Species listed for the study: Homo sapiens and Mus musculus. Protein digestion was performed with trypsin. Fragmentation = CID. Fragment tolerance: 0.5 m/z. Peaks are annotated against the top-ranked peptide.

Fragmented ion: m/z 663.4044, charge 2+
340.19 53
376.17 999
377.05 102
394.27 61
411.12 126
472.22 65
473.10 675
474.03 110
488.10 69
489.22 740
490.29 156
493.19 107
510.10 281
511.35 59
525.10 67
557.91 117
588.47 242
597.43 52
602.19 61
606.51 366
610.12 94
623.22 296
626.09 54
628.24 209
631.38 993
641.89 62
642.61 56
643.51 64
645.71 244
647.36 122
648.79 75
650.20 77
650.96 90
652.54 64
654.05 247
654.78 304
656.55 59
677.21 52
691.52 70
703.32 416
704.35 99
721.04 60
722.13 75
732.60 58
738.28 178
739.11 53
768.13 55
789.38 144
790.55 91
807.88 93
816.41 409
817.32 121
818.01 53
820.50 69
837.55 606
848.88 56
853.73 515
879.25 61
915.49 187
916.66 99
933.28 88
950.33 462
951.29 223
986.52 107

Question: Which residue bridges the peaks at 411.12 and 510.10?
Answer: They sit 98.98 apart, and that matches valine (V) (residue mass 99.07).

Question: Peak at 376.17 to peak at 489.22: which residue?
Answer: Measured gap 113.05 versus residue mass 113.08: a match to leucine or isoleucine (L/I).

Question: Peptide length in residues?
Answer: 10 residues long.

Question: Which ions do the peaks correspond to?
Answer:
mz,ion
376.17,y1+
489.22,y2+
703.32,y4+
816.41,y5+
915.49,y6+
986.52,y7+
557.91,y8++
606.51,y9++
340.19,b3+
411.12,b4+
510.10,b5+
623.22,b6+
738.28,b7+
950.33,b9+
472.22,y2-NH3+
493.19,b5-NH3+
377.05,y1+ M+1
490.29,y2+ M+1
704.35,y4+ M+1
739.11,b7+ M+1
817.32,y5+ M+1
916.66,y6+ M+1
951.29,b9+ M+1

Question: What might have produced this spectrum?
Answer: NPQAVLDVLK(tmt) (confidence 99%)

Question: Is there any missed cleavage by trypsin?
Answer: No, none.

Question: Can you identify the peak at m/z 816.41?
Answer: m/z 816.41 is assigned as y5+, that is, the last 5 residues (LDVLK), charge 1+.

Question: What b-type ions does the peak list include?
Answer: b3, b4, b5, b6, b7 and b9.